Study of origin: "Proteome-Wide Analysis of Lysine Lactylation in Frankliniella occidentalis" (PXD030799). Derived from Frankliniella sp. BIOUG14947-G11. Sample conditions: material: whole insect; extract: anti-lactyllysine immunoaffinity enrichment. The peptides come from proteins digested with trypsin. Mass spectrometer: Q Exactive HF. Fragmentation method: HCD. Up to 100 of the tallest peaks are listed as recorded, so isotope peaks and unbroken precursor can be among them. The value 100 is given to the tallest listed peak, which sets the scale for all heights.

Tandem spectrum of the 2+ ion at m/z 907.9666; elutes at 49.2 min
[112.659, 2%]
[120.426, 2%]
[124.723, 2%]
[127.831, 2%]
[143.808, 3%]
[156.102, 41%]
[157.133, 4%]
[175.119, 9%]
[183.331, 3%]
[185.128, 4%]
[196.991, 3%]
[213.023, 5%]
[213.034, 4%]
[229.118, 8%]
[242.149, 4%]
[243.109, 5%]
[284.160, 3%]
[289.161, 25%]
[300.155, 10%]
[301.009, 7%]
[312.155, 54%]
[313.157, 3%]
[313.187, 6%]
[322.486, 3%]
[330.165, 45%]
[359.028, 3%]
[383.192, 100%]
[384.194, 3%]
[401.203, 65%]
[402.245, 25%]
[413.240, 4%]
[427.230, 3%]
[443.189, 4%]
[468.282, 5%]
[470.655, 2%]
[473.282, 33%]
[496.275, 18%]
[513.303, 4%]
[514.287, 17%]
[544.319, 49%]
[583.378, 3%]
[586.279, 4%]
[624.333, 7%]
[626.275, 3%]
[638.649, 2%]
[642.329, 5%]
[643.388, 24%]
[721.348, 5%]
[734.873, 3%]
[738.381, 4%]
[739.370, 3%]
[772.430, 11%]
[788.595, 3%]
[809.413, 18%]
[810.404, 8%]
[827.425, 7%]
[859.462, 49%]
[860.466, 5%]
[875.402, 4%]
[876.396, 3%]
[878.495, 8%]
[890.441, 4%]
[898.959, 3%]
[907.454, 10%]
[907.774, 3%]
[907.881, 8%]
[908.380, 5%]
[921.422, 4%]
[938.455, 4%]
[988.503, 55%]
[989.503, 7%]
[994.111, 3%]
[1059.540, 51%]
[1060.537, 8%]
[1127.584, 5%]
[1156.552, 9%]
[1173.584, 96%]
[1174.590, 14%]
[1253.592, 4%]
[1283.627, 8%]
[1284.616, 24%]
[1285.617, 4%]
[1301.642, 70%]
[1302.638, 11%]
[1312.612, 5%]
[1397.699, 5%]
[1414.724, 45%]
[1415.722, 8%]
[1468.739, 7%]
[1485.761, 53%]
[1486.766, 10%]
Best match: EK[+72.0211]ALQNAESEVAALNR (prob. 90%)
Modifications: lactylation on K2; Molecular formula: C75H127N23O29; Monoisotopic mass: 1813.9170 Da; Precursor mass error: +0.9 ppm; Cleavages seen: 14 of 15; Source protein: Tropomyosin-2 isoform X1 (LOC113209560, A0A9C6TWX2); Residues: 75-90; Observed mass: 1813.919 Da; Order not shown by the fragments: E1-K2
Matched peaks:
157.133: internal AL-CO
175.119: y1
185.128: internal AL
229.118: internal EV
242.149: internal LQ
243.109: internal QN
289.161: y2
300.155: internal EVA
312.155: b2-H2O
313.157: b2-H2O iso1
313.187: internal ALQ
330.165: b2
383.192: b3-H2O
384.194: b3-H2O iso1
401.203: b3
402.245: y3
427.230: internal ALQN
443.189: internal QNAE
473.282: y4
496.275: b4-H2O
513.303: internal K[+72.0211]ALQ
514.287: b4
544.319: y5
624.333: b5-H2O
643.388: y6
734.873: y14-NH3 2+
738.381: b6-H2O
772.430: y7
809.413: b7-H2O
810.404: b7-NH3
827.425: b7
859.462: y8
860.466: y8 iso1
898.959: precursor-H2O 2+
938.455: b8-H2O
988.503: y9
989.503: y9 iso1
1059.540: y10
1060.537: y10 iso1
1156.552: y11-NH3
1173.584: y11
1174.590: y11 iso1
1253.592: b11-H2O
1283.627: y12-H2O
1284.616: y12-NH3
1285.617: y12-NH3 iso1
1301.642: y12
1302.638: y12 iso1
1397.699: y13-NH3
1414.724: y13
1415.722: y13 iso1
1468.739: y14-NH3
1485.761: y14
1486.766: y14 iso1